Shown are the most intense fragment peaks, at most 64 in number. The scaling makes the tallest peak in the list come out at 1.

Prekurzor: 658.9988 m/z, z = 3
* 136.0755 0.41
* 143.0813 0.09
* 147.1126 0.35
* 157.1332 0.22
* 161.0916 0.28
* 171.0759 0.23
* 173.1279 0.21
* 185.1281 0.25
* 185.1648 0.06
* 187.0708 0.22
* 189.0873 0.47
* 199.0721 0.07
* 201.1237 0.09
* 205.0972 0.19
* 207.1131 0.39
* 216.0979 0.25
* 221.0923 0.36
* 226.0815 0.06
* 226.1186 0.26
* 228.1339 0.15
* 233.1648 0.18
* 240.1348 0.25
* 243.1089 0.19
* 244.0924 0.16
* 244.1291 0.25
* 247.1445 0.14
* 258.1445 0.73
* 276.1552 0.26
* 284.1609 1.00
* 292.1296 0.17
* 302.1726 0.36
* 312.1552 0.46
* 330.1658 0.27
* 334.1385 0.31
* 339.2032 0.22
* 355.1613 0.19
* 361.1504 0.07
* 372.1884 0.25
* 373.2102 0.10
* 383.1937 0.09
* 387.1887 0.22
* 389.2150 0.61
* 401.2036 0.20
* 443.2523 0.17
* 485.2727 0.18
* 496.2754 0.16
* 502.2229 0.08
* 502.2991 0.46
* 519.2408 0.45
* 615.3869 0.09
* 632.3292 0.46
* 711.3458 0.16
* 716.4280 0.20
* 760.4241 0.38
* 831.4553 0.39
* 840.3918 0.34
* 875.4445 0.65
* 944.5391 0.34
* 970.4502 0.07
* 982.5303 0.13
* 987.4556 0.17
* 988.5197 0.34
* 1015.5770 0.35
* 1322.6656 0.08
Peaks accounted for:
y1: 147.1126
y2: 276.1552
y4: 519.2408
y5: 632.3292
y6: 760.4241
y7: 875.4445
b7: 711.3458
b8: 840.3918
b9: 987.4556
y2-H2O: 258.1445
y3-H2O: 387.1887
int. GAS: 216.0979
int. YGA: 292.1296
int. FGE: 334.1385
int. KLNE: 485.2727
immonium Y: 136.0755
Possible identities:
1. KYGASFGEFIDKLNEEK [0.99]
Formula: C90H135N21O29 | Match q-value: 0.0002 | Source protein: ATP synthase peripheral stalk subunit b, mitochondrial (Atp5pb, Q9CQQ7) | Location: 115-131 | Observed mass: 1973.975 Da | Order not shown by the fragments: K1-G7, N14-E15

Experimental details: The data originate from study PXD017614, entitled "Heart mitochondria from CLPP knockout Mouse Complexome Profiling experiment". This sample is of Mus musculus origin. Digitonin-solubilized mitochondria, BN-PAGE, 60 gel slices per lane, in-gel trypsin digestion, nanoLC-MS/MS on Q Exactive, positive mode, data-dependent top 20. Proteolytic enzyme: trypsin. The instrument in this experiment was Q Exactive. The peak lists were processed by MaxQuant, which moves fragments of known charge to their 1+ m/z.